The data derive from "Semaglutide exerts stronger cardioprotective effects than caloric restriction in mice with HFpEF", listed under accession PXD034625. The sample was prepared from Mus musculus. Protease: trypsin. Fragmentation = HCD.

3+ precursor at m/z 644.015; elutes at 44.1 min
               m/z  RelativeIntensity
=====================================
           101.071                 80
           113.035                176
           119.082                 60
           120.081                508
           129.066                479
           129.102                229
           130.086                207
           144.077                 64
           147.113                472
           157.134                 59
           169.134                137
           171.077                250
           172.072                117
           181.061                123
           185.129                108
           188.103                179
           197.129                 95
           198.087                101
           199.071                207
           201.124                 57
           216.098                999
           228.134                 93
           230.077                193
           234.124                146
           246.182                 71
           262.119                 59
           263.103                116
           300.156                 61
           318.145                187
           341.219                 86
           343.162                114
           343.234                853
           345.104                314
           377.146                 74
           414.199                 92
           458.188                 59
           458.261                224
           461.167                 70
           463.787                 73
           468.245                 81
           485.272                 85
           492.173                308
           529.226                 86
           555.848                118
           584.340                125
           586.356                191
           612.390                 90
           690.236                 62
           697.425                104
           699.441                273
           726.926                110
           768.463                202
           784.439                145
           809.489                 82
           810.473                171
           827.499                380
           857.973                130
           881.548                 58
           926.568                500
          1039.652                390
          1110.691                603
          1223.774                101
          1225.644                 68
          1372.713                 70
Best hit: TNFDNDIALVQLKDPVK 0.99
Calculated monoisotopic mass: 1929.0207 Da | Intensity explained: 81% | Backbone bonds with an ion: 14 of 16 | Observed mass: 1929.023 Da
Fragment assignments: {"y1": 147.113, "y2": 246.182, "y3": 343.234, "y4": 458.261, "y5": 586.356, "y6": 699.441, "y7": 827.499, "y8": 926.568, "y8^2": 463.787, "y9": 1039.652, "y10": 1110.691, "y10^2": 555.848, "y11": 1223.774, "y11^2": 612.390, "y13^2": 726.926, "y14^2": 784.439, "y15^2": 857.973, "b2": 216.098, "y1-H2O": 129.102, "y1-NH3": 130.086, "y6-H2O^2": 341.219, "y7-H2O": 809.489, "y7-NH3": 810.473, "b2-H2O": 198.087, "b2-NH3": 199.071, "b4-NH3": 461.167, "b6-NH3": 690.236, "a2": 188.103, "int(IA-CO)": 157.134, "int(PV-CO)": 169.134, "int(IA)": 185.129, "int(PV)": 197.129, "int(VQ)": 228.134, "int(DN)": 230.077, "int(NF-CO)": 234.124, "int(NF)": 262.119, "int(FD)": 263.103, "int(DIA)": 300.156, "int(NDI)": 343.162, "int(DND)": 345.104, "int(NFD)": 377.146, "int(NDIA)": 414.199, "int(DNDI)": 458.188, "int(QLKD)": 485.272, "int(FDND)": 492.173, "immonium Q": 101.071, "immonium F": 120.081}